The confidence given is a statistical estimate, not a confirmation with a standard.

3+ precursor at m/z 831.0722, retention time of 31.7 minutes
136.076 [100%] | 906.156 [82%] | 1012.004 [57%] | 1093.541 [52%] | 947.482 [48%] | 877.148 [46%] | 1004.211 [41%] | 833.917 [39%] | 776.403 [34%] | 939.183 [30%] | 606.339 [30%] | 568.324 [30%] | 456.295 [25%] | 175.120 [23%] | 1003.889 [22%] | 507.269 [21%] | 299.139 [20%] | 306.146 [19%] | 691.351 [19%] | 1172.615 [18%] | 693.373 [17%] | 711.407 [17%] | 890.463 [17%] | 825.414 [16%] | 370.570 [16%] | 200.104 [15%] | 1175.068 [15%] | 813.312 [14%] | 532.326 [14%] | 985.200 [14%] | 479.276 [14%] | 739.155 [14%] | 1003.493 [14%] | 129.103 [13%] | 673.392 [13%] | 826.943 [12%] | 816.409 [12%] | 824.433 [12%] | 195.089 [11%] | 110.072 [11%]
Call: AAYYENLDAVGTRQDYEPFIR, probability 0.99
PTMs: none; Formula: C112H163N29O36; Matched intensity: 45%; Backbone bonds with an ion: 11 of 20; Source protein: Fic family protein (DVU_2042, Q72AF3); Protein's organism: Nitratidesulfovibrio vulgaris; Measured neutral mass: 2490.195 Da; Residues the ladder does not order: A9-V10, G11-D15, Y16-E17, P18-I20
Identified fragments: y1 (175.120); y4 (532.326); y6 (824.433); y11^2+ (691.351); y13^2+ (776.403); y14^2+ (833.917); y15^2+ (890.463); y16^2+ (947.482); y17^2+ (1012.004); y18^2+ (1093.541); y19^2+ (1175.068); b3 (306.146); y17-NH3^2+ (1003.493); imm Y (136.076)

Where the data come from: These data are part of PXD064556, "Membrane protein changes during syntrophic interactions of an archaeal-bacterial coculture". The study covers Nitratidesulfovibrio vulgaris str. Hildenborough and Methanococcus maripaludis S2. Conditions of this sample: material: whole cells; medium: CCMA medium, anaerobic, 37 °C; time: stationary phase. Proteins were digested with trypsin. Spectra from Orbitrap Exploris 480, fragmentation method HCD.